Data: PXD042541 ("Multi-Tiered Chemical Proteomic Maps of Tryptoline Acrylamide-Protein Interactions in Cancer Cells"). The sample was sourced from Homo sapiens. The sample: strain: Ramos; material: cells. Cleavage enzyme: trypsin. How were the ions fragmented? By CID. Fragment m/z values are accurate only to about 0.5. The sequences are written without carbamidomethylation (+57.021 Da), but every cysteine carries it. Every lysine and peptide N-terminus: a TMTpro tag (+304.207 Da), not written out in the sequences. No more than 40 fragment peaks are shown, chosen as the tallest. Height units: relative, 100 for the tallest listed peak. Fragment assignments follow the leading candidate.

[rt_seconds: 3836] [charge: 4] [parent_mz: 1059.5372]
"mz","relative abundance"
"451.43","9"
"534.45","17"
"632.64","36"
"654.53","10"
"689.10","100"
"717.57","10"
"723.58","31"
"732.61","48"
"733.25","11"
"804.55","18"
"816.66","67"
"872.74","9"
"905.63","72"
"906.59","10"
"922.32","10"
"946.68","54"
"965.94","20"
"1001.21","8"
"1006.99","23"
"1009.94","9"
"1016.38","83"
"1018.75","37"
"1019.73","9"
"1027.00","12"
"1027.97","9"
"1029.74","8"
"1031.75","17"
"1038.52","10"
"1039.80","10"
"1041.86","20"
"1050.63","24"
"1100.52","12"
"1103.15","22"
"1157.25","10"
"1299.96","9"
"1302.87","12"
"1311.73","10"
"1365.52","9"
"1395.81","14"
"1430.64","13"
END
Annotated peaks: y6+ 717.57 | y7+ 804.55 | y8+ 905.63 | y9+ 1018.75 | y21++ 1103.15 | y25++ 1302.87 | y28++ 1430.64 | b7++ 534.45 | b9++ 632.64 | b10++ 689.10 | b11++ 732.61 | b13++ 816.66 | b15++ 922.32 | b16++ 965.94 | b17++ 1016.38 | b19++ 1100.52 | b20++ 1157.25 | b24++ 1365.52 | b7-NH3+ 1050.63 | a7+ 1039.80 | y8+ isotope 906.59 | y9+ isotope 1019.73
Leading candidate: RPSFSSTPVISPAPNSTPANSNTNSNSSLITSQDAVER
Est. probability: 0.90
Mods: only the fixed ones
Formula: C171[13C]7H289N51[15N]2O66
Monoisotopic mass: 4234.1063 Da
Intensity explained: 71%
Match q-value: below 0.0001
Protein: Protein strawberry notch homolog 1 (SBNO1, A3KN83)
Residues: 813-850
Observed mass: 4234.120 Da